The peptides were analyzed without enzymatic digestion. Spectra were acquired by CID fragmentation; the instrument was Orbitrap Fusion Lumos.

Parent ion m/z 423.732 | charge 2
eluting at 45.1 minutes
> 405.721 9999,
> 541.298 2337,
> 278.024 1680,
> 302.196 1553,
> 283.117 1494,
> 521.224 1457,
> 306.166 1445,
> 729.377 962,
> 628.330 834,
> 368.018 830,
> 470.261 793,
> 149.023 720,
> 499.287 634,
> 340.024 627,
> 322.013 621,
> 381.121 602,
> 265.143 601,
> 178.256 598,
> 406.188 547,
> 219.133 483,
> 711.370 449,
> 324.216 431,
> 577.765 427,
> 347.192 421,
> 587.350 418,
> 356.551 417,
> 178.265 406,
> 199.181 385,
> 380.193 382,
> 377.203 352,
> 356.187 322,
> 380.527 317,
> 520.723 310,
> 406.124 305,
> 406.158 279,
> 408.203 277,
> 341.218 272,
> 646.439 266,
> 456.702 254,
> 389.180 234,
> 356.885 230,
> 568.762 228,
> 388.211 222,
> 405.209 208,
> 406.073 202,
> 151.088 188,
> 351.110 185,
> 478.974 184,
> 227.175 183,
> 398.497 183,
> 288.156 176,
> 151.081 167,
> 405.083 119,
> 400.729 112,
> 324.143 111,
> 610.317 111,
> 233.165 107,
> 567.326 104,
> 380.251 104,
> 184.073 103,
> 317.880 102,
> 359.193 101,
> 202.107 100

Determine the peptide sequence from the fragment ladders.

The precursor sits at m/z 423.732 with charge 2+, so the neutral mass is 845.449 Da.

y series, reading in from the C-terminus, initial value water plus a proton (19.018):
y2 219.133: +200.115 = a gap (could be L/I + S, or T + V, in either order)
y3 306.166: +87.033 = S
y4 377.203: +71.037 = A
Taking the last y ion from MH+ leaves 469.25 = an unread stretch

b ions, from the N-terminus, starting at a proton (1.007):
b(n) 341.218: +340.211 = an unread stretch
b(n) 470.261: +129.043 = E
b(n) 541.298: +71.037 = A
b(n) 628.330: +87.032 = S
b(n) 729.377: +101.047 = T
Last b ion to MH+ minus water: 99.07 = V

Partial sequence: <gap 340.211>EASTV.

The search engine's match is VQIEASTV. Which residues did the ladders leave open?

Gap 340.211 -> VQI (340.211)
Peptide mass: 845.449 Da (calculated).

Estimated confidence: 0.95
Fragment assignments: 219.133 y2, 306.166 y3, 377.203 y4, 341.218 b3, 470.261 b4, 541.298 b5, 628.330 b6, 729.377 b7, 288.156 y3-H2O, 359.193 y4-H2O, 610.317 b6-H2O, 711.370 b7-H2O